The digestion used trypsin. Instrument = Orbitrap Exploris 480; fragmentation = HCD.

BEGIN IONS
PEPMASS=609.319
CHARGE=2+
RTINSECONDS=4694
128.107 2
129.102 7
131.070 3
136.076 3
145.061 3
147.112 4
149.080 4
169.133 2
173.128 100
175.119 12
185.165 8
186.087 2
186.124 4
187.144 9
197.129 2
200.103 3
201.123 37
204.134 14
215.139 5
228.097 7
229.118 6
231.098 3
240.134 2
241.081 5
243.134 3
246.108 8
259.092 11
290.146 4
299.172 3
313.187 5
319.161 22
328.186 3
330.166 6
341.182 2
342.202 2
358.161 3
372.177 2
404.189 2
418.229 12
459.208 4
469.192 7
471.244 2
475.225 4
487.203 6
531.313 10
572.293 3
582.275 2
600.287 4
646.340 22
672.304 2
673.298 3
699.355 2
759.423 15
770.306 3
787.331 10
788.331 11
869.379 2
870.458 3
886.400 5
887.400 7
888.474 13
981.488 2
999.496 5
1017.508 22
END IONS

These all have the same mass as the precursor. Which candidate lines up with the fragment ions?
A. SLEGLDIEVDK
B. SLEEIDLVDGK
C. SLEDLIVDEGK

Select B (SLEEIDLVDGK).

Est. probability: 90%
Labelled peaks:
y1	147.112
y2	204.134
y3	319.161
y4	418.229
y5	531.313
y6	646.340
y7	759.423
y8	888.474
y9	1017.508
b2	201.123
b3	330.166
b4	459.208
b5	572.293
y1-H2O	129.102
y2-H2O	186.124
y8-H2O	870.458
y9-H2O	999.496
a2	173.128
internal LE-CO	215.139
internal ID	229.118
internal EE-CO	231.098
internal EE-H2O	241.081
internal LE	243.134
internal EE	259.092
internal DLV	328.186
internal IDL	342.202
internal EID	358.161
internal LEE	372.177
internal EIDL	471.244
internal EEID	487.203